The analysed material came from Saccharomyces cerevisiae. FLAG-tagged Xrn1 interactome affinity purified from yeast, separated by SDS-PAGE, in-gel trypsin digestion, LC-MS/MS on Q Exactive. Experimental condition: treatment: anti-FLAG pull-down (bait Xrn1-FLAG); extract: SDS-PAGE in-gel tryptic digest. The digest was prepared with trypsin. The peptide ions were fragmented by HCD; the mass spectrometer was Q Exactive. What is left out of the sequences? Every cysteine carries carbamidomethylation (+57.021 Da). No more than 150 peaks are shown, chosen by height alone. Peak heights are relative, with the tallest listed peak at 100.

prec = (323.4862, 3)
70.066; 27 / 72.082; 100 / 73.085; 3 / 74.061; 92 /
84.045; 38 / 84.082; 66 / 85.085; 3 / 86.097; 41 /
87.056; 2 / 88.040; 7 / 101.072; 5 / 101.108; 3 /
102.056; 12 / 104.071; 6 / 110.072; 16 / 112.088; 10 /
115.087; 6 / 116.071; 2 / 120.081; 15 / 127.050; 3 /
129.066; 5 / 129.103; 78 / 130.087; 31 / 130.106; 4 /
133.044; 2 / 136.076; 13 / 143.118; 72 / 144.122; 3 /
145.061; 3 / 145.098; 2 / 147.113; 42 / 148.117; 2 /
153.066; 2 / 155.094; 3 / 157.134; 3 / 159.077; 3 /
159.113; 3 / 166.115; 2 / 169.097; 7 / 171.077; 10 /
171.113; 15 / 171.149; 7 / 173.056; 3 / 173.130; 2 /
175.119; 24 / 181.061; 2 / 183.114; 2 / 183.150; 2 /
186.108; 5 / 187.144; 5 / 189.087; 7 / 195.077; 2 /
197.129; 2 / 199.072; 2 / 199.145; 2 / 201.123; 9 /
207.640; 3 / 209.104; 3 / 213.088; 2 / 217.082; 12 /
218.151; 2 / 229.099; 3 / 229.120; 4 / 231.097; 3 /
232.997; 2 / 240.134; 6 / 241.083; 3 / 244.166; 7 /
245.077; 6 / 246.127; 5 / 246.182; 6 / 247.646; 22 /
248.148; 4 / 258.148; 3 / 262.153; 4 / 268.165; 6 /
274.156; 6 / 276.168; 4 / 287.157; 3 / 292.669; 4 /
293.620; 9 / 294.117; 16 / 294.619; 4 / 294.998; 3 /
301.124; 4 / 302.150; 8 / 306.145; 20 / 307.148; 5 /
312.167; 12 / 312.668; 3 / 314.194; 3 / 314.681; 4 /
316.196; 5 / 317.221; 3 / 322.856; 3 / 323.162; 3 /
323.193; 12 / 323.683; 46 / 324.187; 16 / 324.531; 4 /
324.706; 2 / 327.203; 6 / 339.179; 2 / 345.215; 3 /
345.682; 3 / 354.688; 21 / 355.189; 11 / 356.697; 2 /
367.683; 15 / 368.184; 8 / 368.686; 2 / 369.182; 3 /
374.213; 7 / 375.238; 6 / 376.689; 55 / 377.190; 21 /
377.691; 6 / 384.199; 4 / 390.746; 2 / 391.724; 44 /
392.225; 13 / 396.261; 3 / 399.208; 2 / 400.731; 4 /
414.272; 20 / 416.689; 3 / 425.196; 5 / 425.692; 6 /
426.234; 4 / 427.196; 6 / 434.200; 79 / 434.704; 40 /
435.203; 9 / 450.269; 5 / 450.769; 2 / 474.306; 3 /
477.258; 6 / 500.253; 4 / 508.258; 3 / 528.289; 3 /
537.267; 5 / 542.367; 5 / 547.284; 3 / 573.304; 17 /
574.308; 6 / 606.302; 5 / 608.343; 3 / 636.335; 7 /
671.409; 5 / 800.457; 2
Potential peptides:
1) TDEEYRR - very strong
Chemical formula: C39H61N13O16; Error: +0.9 ppm; Backbone bonds with an ion: 6 of 6; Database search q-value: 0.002; Protein: Protein GCN20 (GCN20, P43535); Residues: 626-632; Organism: Saccharomyces cerevisiae; Neutral mass: 967.437 Da; Order taken from the database: none
Fragment assignments: a1 (74.061), y6^2 (434.200), y5^2 (376.689), y6^2 isotope (434.704), Imm-E-18 (84.045), y1 (175.119), y3^2 (247.646), y5^2 isotope (377.190), y5-18^2 (367.683), Imm-Y (136.076), b2 (217.082), y4^2 (312.167), Imm-E (102.056), Imm-R-17 (112.088), y6^2 2nd isotope (435.203), y5-18^2 isotope (368.184), a2 (189.087), Imm-D (88.040), y5^2 2nd isotope (377.691), y3-17 (477.258), y6-17^2 (425.692), y6-18^2 (425.196), y4-17 (606.302), y3^2 isotope (248.148), y4^2 isotope (312.668), y2-17 (314.194), y5-18^2 2nd isotope (368.686), b2-18 (199.072), y2^2 (166.115)